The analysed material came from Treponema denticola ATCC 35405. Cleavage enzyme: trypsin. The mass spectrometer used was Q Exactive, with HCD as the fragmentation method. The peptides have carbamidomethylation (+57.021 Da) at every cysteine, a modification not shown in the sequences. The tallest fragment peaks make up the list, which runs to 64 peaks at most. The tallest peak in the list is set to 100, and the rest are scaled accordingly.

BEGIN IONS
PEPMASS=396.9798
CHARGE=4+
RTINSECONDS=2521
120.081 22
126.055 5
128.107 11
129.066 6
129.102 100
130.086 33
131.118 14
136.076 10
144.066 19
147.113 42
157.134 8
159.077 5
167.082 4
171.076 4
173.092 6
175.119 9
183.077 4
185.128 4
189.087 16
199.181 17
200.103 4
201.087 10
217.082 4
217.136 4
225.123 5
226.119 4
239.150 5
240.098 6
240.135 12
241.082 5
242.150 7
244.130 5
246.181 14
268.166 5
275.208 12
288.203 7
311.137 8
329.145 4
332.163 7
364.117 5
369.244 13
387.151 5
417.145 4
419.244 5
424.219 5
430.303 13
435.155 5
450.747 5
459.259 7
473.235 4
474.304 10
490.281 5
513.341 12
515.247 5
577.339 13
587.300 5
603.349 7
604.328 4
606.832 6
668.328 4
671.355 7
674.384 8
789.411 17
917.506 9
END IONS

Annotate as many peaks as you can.
y1 147.113
y2 275.208
y4 474.304
y5 603.349
y6 674.384
y7 789.411
y8 917.506
y8++ 459.259
y1-H2O 129.102
y1-NH3 130.086
y8-NH3++ 450.747
y11-H2O++ 606.832
y12-NH3++ 671.355
a2 199.181
internal-QEA-H2O 311.137
internal-QEA 329.145
internal-DAEA 387.151

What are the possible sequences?
ILQEAIKDAEAQKK (0.98)

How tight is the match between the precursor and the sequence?
With a calculated m/z of 396.9793, the error comes to +1.1 ppm.

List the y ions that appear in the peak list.
y1, y2, y4, y5, y6, y7 and y8.